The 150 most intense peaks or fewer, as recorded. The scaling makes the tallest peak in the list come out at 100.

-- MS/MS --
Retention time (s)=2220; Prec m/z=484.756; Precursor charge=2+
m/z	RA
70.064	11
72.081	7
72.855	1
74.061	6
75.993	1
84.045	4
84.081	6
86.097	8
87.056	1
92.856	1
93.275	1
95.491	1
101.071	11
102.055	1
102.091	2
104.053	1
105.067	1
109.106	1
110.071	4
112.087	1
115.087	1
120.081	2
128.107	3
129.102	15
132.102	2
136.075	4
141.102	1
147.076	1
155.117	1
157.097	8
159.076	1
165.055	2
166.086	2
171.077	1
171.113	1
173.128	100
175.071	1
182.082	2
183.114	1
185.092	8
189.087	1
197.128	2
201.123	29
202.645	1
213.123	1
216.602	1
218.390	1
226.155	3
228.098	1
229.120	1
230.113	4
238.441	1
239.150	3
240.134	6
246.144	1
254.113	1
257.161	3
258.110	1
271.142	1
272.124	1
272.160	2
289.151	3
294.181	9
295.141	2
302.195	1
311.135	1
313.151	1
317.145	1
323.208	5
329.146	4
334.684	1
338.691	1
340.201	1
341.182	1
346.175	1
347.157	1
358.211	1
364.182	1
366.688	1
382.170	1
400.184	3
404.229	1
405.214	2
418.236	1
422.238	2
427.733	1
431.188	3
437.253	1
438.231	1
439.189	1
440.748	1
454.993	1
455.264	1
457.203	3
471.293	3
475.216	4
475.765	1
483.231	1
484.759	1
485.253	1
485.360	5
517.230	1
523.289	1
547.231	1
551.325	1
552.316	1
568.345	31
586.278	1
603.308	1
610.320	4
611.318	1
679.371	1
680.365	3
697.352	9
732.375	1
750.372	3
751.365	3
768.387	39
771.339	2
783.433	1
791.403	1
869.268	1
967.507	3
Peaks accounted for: y1+ +F (166.086), y2+ +K (294.181), y3+ +Q (422.238), y4+ +T (523.289), y5+ +S (610.320), y6+ +S (697.352), y7+ +A (768.387), b2+ +TV (201.123), b3+ +A (272.160), y3-H2O+ (404.229), y3-NH3+ (405.214), y7-H2O+ (750.372), y7-NH3+ (751.365), b2-H2O+ (183.114), b4-H2O+ (341.182), a1+ (74.061), a2+ (173.128), prec++ (484.759), int(SS-CO) (147.076), int(AS) (159.076), int(ST-H2O) (171.077), int(VA) (171.113), int(SS) (175.071), int(ST) (189.087), int(TQ) (230.113), int(QK) (257.161), int(STQ) (317.145), int(TQK-H2O) (340.201), int(ASST) (347.157), int(TQK) (358.211), imm V (72.081), imm Q-NH3 (84.045), imm K-NH3 (84.081), imm Q (101.071), imm F (120.081), y5+ isotope (611.318)
First choice: TVASSTQKF [high]
Chemical formula: C42H69N11O15
Monoisotopic mass: 967.4975 Da
Protein: Septin-9 (SEPTIN9, Q9UHD8)
Location: 55-63
Species: Homo sapiens
Precursor neutral mass: 967.497 Da

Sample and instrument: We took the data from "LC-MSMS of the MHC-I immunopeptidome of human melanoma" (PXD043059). Origin (species): Homo sapiens. Sample details: extract: MHC class I immunoprecipitated peptides. Digestion protocol: none (no protease). The measurements were made on orbitrap.